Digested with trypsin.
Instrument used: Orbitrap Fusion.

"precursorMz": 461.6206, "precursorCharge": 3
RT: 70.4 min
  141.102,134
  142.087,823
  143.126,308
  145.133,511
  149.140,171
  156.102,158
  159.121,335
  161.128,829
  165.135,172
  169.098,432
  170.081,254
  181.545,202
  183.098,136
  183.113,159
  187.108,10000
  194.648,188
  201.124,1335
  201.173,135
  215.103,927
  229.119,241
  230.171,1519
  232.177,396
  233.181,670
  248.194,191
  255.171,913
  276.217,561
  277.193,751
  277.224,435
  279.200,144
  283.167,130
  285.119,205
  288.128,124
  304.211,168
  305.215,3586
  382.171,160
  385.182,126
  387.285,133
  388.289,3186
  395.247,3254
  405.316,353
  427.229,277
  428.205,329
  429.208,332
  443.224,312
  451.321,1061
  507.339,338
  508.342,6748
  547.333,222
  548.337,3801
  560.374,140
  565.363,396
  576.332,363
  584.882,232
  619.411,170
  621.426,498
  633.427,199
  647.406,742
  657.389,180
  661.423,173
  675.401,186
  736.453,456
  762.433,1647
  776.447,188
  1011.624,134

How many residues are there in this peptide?
Residue count: 7.

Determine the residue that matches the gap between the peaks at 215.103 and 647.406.
They sit 432.303 apart, and that matches lysine (K) with a TMTpro tag (residue mass 432.302).

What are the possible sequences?
DVK[TMTpro]DLGK[TMTpro]
Confidence in the match: 98%

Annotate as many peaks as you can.
a2 187.108; int. DL-CO 201.124; b2 215.103; int. DL 229.119; tag ion 305.215; y1 451.321; y2 508.342; int. K[TMTpro]D 548.337; y5(2+) 584.882; a3 619.411; y3 621.426; b3 647.406; int. K[TMTpro]DL 661.423; y4 736.453; b4 762.433

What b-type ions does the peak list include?
b2, b3 and b4.